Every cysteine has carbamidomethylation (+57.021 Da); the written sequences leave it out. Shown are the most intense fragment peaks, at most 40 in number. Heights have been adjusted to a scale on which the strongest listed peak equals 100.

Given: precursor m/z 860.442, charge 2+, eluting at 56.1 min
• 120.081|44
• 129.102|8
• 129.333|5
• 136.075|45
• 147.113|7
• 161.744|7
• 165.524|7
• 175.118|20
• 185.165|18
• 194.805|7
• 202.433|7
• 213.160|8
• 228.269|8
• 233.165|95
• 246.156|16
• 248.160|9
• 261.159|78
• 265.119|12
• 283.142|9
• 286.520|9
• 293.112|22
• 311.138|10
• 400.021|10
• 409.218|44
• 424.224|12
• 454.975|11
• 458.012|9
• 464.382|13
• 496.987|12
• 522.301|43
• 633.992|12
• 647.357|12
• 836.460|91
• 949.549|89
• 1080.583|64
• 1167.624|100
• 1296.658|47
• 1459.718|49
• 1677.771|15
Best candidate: LFYESMLNTVLYAR [99%]
Chemical formula: C80H122N18O22S; Monoisotopic mass: 1718.8702 Da; Intensity explained: 84%; Organism: Homo sapiens
Peak identities:
y1: 175.118
y2: 246.156
y3: 409.218
y4: 522.301
y7: 836.460
y8: 949.549
y9: 1080.583
y10: 1167.624
y11: 1296.658
y12: 1459.718
b2: 261.159
b3: 424.224
a2: 233.165
internal VL-CO: 185.165
internal VL: 213.160
internal YE-CO: 265.119
internal FY-CO: 283.142
internal YE: 293.112
internal FY: 311.138
imm(F): 120.081
imm(Y): 136.075

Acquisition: Sample source (organism): Homo sapiens. Ion dissociation was performed by HCD.